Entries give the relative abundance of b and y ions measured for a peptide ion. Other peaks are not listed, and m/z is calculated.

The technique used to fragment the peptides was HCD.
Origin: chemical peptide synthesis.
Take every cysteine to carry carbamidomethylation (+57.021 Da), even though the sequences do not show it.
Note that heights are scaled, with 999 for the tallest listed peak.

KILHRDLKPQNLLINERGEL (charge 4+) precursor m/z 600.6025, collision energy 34
132.102 170 = y1
242.186 50 = b2
355.270 30 = b3
382.232 60 = b6²⁺
410.587 10 = b10³⁺
415.722 30 = y7²⁺
438.774 90 = b7²⁺
448.602 50 = b11³⁺
474.267 120 = y4
486.296 190 = b12³⁺
492.329 20 = b4
502.822 70 = b8²⁺
523.991 50 = b13³⁺
551.348 50 = b9²⁺
603.310 150 = y5
615.378 140 = b10²⁺
672.399 180 = b11²⁺
717.353 999 = y6
720.075 110 = y18³⁺
728.941 310 = b12²⁺
756.769 40 = b19³⁺
757.769 110 = y19³⁺
763.457 100 = b6
785.483 170 = b13²⁺
830.437 989 = y7
876.541 80 = b7
943.521 390 = y8
1004.636 50 = b8
1056.605 60 = y9
1170.648 30 = y10

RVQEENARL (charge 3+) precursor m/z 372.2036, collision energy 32
132.102 180 = y1
256.177 999 = b2
288.203 170 = y2
359.240 509 = y3
384.235 819 = b3
473.283 929 = y4
513.278 779 = b4
602.326 220 = y5
642.321 70 = b5
731.368 110 = y6

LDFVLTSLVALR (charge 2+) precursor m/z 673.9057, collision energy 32
175.119 80 = y1
229.118 250 = b2
288.203 40 = y2
359.240 110 = y3
376.187 509 = b3
458.309 130 = y4
475.255 140 = b4
571.393 110 = y5
588.339 20 = b5
658.425 320 = y6
759.472 839 = y7
872.556 999 = y8
971.625 240 = y9
1118.693 90 = y10
1233.720 50 = y11

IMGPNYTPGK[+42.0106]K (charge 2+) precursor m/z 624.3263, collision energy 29
147.113 110 = y1
245.132 230 = b2
302.153 110 = b3
317.218 80 = y2
374.240 60 = y3
471.293 939 = y4
473.753 659 = y8²⁺
502.264 699 = y9²⁺
513.249 20 = b5
567.784 300 = y10²⁺
572.340 420 = y5
676.312 30 = b6
735.404 240 = y6
777.360 30 = b7
849.446 210 = y7
946.499 220 = y8
1003.521 999 = y9
1101.540 10 = b10
1134.561 140 = y10

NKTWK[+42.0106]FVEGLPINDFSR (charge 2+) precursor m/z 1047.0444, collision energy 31
175.119 70 = y1
243.145 310 = b2
344.193 250 = b3
409.219 270 = y3
524.246 70 = y4
530.272 120 = b4
638.289 60 = y5
700.378 60 = b5
847.446 130 = b6
848.426 999 = y7
946.515 50 = b7
961.510 90 = y8
1018.532 579 = y9
1147.574 579 = y10
1245.663 70 = b10
1246.643 619 = y11
1393.711 709 = y12
1563.817 310 = y13
1749.896 160 = y14
1850.944 40 = y15

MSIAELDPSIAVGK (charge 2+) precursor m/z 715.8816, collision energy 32
147.113 30 = y1
204.134 180 = y2
219.080 300 = b2
303.203 110 = y3
332.164 190 = b3
336.208 10 = y7²⁺
374.240 260 = y4
403.201 110 = b4
450.263 30 = y9²⁺
487.324 50 = y5
532.244 70 = b5
574.356 40 = y6
645.328 10 = b6
671.409 999 = y7
760.355 30 = b7
786.436 370 = y8
899.520 400 = y9
1028.562 360 = y10
1099.599 539 = y11
1212.683 60 = y12
1299.715 30 = y13

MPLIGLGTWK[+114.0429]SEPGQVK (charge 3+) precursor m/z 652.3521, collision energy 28
147.113 90 = y1
229.101 80 = b2
246.181 60 = y2
264.661 50 = y5²⁺
329.182 20 = y6²⁺
342.185 360 = b3
374.240 20 = y3
431.261 30 = y4
455.269 140 = b4
493.767 280 = y8²⁺
512.290 50 = b5
528.314 889 = y5
586.807 240 = y9²⁺
606.334 50 = b10²⁺
625.374 80 = b6
637.330 60 = y10²⁺
657.357 200 = y6
665.841 120 = y11²⁺
682.396 50 = b7
714.371 60 = b12²⁺
722.383 80 = y12²⁺
744.389 999 = y7
750.894 500 = y13²⁺
783.443 120 = b8
807.436 450 = y14²⁺
863.978 310 = y15²⁺
904.972 20 = b16²⁺
912.504 569 = y16²⁺
969.523 110 = b9
986.527 380 = y8
1172.606 40 = y9
1273.654 20 = y10
1330.675 40 = y11
1500.781 30 = y13

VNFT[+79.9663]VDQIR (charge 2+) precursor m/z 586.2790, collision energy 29
175.119 170 = y1
214.119 779 = b2
288.203 90 = y2
361.187 90 = b3
416.262 230 = y3
479.723 130 = y7²⁺
531.289 999 = y4
536.745 60 = y8²⁺
630.357 509 = y5
811.371 180 = y6
958.439 320 = y7
1072.482 110 = y8

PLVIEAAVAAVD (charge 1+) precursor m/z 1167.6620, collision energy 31
211.144 350 = b2
310.213 709 = b3
423.297 280 = b4
552.339 420 = b5
623.376 659 = b6
694.413 999 = b7
793.482 410 = b8
864.519 310 = b9
935.556 110 = b10

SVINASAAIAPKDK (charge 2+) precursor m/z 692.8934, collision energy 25
147.113 70 = y1
187.108 250 = b2
262.140 40 = y2
300.192 180 = b3
414.235 60 = b4
485.272 220 = b5
487.287 549 = y4
543.301 310 = y11²⁺
558.325 420 = y5
572.304 50 = b6
599.843 999 = y12²⁺
671.409 210 = y6
714.378 130 = b8
742.446 350 = y7
813.483 290 = y8
827.462 90 = b9
898.499 110 = b10
900.515 619 = y9
971.552 300 = y10
1085.595 509 = y11
1198.679 190 = y12

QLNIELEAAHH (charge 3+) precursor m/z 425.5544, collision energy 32
156.077 999 = y1
182.590 50 = y3²⁺
218.109 90 = y4²⁺
242.150 320 = b2
293.136 420 = y2
339.172 609 = y6²⁺
356.193 440 = b3
364.173 380 = y3
435.210 909 = y4
469.277 260 = b4
564.253 759 = y5
598.320 200 = b5
677.337 430 = y6
711.404 40 = b6
806.379 220 = y7

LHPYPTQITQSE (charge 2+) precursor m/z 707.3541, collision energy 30
148.060 320 = y1
235.092 869 = y2
251.150 999 = b2
348.203 50 = b3
363.151 200 = y3
419.216 120 = b7²⁺
464.199 220 = y4
475.758 150 = b8²⁺
511.266 270 = b4
526.282 110 = b9²⁺
577.283 80 = y5
633.828 80 = b11²⁺
709.367 80 = b6
837.425 709 = b7
903.442 110 = y8
950.509 629 = b8
1051.557 230 = b9
1066.505 50 = y9
1163.558 70 = y10
1179.616 230 = b10